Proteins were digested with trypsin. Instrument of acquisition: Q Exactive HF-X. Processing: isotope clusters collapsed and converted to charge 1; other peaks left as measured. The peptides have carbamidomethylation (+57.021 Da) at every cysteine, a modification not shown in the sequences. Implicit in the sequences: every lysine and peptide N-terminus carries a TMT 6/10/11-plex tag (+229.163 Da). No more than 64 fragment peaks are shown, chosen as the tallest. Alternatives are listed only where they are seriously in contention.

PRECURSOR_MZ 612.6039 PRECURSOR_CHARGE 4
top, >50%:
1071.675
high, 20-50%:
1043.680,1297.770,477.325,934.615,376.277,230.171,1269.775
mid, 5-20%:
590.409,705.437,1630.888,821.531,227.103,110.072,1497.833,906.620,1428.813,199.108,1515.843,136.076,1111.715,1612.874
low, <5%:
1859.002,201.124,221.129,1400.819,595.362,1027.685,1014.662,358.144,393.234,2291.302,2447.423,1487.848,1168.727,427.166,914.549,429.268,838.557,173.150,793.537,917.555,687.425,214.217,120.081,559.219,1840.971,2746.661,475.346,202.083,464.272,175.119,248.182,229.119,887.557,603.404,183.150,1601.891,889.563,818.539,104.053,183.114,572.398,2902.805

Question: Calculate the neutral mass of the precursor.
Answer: It comes to 2446.386 Da, via (m/z − 1.00728) × 4.

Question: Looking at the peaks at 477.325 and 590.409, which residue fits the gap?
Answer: The two peaks differ by 113.084; this matches leucine or isoleucine (L/I), residue mass 113.084.

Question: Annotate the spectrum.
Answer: y1 at 376.277, y2 at 477.325, y3 at 590.409, y4 at 705.437, b1 at 393.234, b2 at 464.272, b3 at 821.531, b4 at 934.615, b5 at 1071.675, b6 at 1168.727, b7 at 1297.770, b8 at 1428.813, b9 at 1515.843, y3-18 at 572.398, y4-18 at 687.425, y6-18 at 914.549, b9-18 at 1497.833, b10-17 at 1612.874, b12-17 at 1840.971, a3 at 793.537, a4 at 906.620, a5 at 1043.680, a7 at 1269.775, a8 at 1400.819, a9 at 1487.848, internal-PE-28 at 199.108, internal-LD-28 at 201.124, internal-SN at 202.083, internal-PE at 227.103, internal-LD at 229.119, internal-PEM at 358.144, internal-PEMSN at 559.219, immonium M at 104.053, immonium H at 110.072, immonium Y at 136.076, tag ion at 230.171

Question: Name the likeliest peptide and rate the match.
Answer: YAKLHPEMSNLDLTK
Match confidence: very high, 99%

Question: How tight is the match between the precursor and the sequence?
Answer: theoretical_mz=612.6038; error=+0.1 ppm.

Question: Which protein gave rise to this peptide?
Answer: Nucleolar transcription factor 1 (UBTF, P17480), residues 130 to 144.

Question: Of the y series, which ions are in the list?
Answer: y1, y2, y3 and y4.